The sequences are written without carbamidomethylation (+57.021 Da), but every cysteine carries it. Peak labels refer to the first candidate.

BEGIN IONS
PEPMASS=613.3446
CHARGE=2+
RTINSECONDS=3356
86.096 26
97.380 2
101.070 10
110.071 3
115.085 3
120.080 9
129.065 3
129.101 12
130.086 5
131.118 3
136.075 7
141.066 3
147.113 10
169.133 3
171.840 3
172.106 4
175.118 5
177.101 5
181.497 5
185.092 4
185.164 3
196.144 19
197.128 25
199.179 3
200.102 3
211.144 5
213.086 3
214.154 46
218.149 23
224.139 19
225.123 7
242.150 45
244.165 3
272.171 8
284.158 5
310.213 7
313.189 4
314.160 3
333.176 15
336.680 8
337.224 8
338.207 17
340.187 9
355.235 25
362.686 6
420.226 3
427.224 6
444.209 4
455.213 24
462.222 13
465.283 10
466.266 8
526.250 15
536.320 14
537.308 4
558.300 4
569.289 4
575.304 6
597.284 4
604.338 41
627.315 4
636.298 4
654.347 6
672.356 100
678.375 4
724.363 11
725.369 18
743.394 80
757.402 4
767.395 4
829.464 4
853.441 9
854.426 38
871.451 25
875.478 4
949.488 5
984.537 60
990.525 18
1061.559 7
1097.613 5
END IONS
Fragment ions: y1 at 147.113, y2 at 218.149, y3 at 333.176, y4 at 462.222, y5 at 575.304, y6 at 672.356, y6^2+ at 336.680, y7 at 743.394, y8 at 871.451, y9 at 984.537, y10 at 1097.613, b2 at 242.150, b3 at 355.235, y1-18 at 129.101, y1-17 at 130.086, y4-18 at 444.209, y6-18 at 654.347, y8-18 at 853.441, y8-17 at 854.426, y8-18^2+ at 427.224, b2-18 at 224.139, b2-17 at 225.123, b3-18 at 337.224, b3-17 at 338.207, b4-18 at 465.283, b4-17 at 466.266, b5-18 at 536.320, b5-17 at 537.308, b9-18 at 990.525, b10-18 at 1061.559, a1 at 101.070, a2 at 214.154, prec-18^2+ at 604.338, int. QA-28 at 172.106, int. QA at 200.102, int. PL at 211.144, int. LQA at 313.189, int. PLE at 340.187, int. PLED at 455.213, int. PLEDA at 526.250, Imm-L/I at 86.096
Matches:
  QLLQAPLEDAK	0.99
Calculated mass: 1224.6714 Da
Error: +2.6 ppm
Explained intensity: 78%
Cleavages seen: 10 of 10
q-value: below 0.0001
Order not fixed by the main ion series: none

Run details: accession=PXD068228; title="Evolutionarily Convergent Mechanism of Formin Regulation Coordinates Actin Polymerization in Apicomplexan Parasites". Taxonomy: Toxoplasma gondii ME49. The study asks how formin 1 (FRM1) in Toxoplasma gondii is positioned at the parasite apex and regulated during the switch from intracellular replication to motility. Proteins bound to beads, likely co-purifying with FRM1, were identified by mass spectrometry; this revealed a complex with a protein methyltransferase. The sample: strain: ME49; extract: in-gel tryptic digest. Enzymatic digestion was performed using trypsin. MS instrument: Orbitrap Eclipse.